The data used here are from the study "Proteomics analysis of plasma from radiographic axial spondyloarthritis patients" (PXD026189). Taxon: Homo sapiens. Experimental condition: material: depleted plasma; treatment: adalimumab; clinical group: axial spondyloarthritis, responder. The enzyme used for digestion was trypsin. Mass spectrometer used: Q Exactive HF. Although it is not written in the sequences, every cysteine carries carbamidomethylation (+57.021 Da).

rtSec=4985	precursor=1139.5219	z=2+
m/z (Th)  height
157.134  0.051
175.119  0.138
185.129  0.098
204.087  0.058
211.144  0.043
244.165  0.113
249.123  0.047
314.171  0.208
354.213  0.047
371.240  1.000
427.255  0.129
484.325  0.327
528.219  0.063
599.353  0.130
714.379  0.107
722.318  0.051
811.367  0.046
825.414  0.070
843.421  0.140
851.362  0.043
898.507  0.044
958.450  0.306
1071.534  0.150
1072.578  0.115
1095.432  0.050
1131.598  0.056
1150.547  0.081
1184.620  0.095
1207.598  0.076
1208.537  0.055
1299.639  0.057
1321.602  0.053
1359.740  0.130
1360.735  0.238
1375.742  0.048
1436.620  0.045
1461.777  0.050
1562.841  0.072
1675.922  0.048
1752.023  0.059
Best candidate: ALEILQEEDLIDEDDIPVR and an iron(III) ion in place of three protons (+52.911 Da), position not fixed by the fragments, 0.90
Precursor neutral mass: 2277.029 Da
Peak labels: a2 157.13, y1 175.12, b2 185.13, internal IP 211.14, b3 314.17, y3-NH3 354.21, y3 371.24, b4 427.26, y4 484.33, y5 599.35, y6 714.38, y7-H2O 825.41, y7 843.42, y8 958.45, y9 1071.53, y10 1184.62, y11 1299.64